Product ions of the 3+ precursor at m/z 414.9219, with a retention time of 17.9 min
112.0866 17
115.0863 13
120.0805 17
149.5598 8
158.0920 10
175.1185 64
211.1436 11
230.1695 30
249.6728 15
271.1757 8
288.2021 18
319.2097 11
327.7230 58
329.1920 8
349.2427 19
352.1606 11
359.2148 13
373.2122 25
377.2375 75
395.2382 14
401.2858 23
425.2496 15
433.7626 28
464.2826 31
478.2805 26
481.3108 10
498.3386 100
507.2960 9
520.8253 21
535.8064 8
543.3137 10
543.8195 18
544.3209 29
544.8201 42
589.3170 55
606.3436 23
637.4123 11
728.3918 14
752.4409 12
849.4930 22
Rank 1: [+229.1629]-FPDRPLIR 99%
Modified residues: a TMT 6/10/11-plex tag on the N-terminus; Formula: C55[13C]4H96N15[15N]O13; Calculated mass: 1241.7447 Da; Bond coverage: 6 of 7; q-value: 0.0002; From protein: Isopenicillin N synthase-like Fe(2+) 2OG dioxygenase domain-containing protein (CTHT_0021570, G0S3K4); Position in protein: 308-315; Species: Chaetomium thermophilum; Measured neutral mass: 1241.744 Da; Residues the ladder does not order: P2-D3
Identified fragments: 112.0866 immonium R-NH3; 120.0805 immonium F; 158.0920 y1-NH3; 175.1185 y1; 211.1436 internal-PL; 230.1695 intact tag; 249.6728 y4++; 271.1757 y2-NH3; 288.2021 y2; 319.2097 y5-NH3++; 327.7230 y5++; 349.2427 a1; 373.2122 b4++; 377.2375 b1; 401.2858 y3; 425.2496 y7-NH3++; 433.7626 y7++; 478.2805 b6++; 481.3108 y4-NH3; 498.3386 y4; 589.3170 b3; 637.4123 y5-NH3; 728.3918 b4-NH3; 752.4409 y6-NH3; 849.4930 y7-NH3

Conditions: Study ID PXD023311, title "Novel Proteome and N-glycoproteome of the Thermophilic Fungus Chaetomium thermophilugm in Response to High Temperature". The sample analysed here came from Thermochaetoides thermophila. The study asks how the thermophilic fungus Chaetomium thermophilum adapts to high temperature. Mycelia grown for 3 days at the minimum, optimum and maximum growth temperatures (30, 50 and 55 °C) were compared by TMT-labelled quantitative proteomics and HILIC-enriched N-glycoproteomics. Recorded for this sample: strain: CGMCC 3.17990; material: mycelium; medium: CCM medium; time: 3 days growth; temperature: 30, 50 and 55 °C mixed in one TMT set; fraction: 10. Enzymatic digestion was performed using trypsin. MS2 spectra: HCD, acquired on Q Exactive Plus.